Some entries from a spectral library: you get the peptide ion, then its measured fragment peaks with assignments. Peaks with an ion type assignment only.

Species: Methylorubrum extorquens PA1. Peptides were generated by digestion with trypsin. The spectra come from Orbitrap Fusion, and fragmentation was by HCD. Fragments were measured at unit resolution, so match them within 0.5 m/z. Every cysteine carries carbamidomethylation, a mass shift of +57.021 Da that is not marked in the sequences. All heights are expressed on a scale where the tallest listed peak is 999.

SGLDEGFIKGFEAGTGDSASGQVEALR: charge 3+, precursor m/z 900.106
175.17;241 "y1"
288.20;215 "y2"
355.11;134 "b4-18"
359.13;225 "y3"
488.31;273 "y4"
502.15;161 "b5"
587.49;267 "y5"
772.45;462 "y7"
773.37;110 "y7 13C"
814.62;146 "y24(3+)"
859.50;999 "y8"
860.55;395 "y8 13C"
930.49;183 "y9"
931.63;215 "y19-18(2+)"
955.08;138 "b20-18(2+)"
1017.46;170 "y10"
1132.53;113 "y11"
1163.59;103 "y23(2+)"
Assignment confidence: very high

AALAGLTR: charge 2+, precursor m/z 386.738
115.16;246 "a2"
143.11;281 "b2"
157.20;440 "y1-18"
175.11;233 "y1"
228.09;41 "a3"
256.12;192 "b3"
259.13;93 "y2-17 or y5(2+)"
276.16;76 "y2"
327.23;41 "b4"
377.93;217 "precursor-18(2+)"
389.24;36 "y3"
446.20;782 "y4"
447.19;147 "y4 13C"
500.25;71 "y5-17"
517.31;999 "y5"
518.31;184 "y5 13C"
701.50;39 "y7"
Assignment confidence: very high